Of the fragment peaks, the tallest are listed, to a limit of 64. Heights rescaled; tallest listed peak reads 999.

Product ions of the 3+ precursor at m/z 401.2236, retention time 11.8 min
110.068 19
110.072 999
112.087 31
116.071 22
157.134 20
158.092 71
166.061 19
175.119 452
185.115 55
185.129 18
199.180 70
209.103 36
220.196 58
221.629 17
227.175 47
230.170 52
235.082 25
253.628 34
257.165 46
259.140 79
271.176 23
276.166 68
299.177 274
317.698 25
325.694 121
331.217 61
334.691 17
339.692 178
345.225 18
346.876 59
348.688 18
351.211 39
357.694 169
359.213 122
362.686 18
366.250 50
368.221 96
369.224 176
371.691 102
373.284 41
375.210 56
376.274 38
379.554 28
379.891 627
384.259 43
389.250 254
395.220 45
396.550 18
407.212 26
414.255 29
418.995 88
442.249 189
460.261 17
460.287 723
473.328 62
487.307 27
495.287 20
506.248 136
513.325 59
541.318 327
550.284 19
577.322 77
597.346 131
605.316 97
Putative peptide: [+229.1629]-EM[+15.9949]VHALTR [secure, 99%]
PTMs: a TMT 6/10/11-plex tag on the N-terminus and oxidation on M2 | Precursor error: +0.2 ppm | Bonds covered: 7 of 7 | Protein: Aminotransferase (DQK91_00465, A0A6P1ZKY0) | Protein positions: 257-264 | Taxon: Oceanidesulfovibrio marinus | Precursor neutral mass: 1200.649 Da | Order taken from the database: none
Matched peaks:
| m/z | ion |
|---|---|
| 175.119 | y1+ |
| 276.166 | y2+ |
| 389.250 | y3+ |
| 460.287 | y4+ |
| 597.346 | y5+ |
| 299.177 | y5++ |
| 359.213 | b1+ |
| 506.248 | b2+ |
| 605.316 | b3+ |
| 371.691 | b4++ |
| 407.212 | b5++ |
| 158.092 | y1-NH3+ |
| 259.140 | y2-NH3+ |
| 442.249 | b2-CH4SO+ |
| 541.318 | b3-CH4SO+ |
| 362.686 | b4-H2O++ |
| 331.217 | a1+ |
| 577.322 | a3+ |
| 379.891 | p-CH4SO+++ |
| 395.220 | p-H2O+++ |
| 157.134 | int AL-CO |
| 185.129 | int AL |
| 209.103 | int HA |
| 110.072 | Imm-H |
| 112.087 | Imm-R-NH3 |
| 230.170 | tag ion |

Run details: The sample originates from Oceanidesulfovibrio marinus. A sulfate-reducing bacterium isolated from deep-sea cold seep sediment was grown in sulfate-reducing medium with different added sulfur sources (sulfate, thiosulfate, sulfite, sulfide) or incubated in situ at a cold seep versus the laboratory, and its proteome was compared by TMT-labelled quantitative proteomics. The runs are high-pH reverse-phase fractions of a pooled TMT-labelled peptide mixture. The sample: run type: fraction series; strain: CS1; material: cells. The protease used was trypsin. The peptide ions were fragmented by HCD; the mass spectrometer was Q Exactive Plus.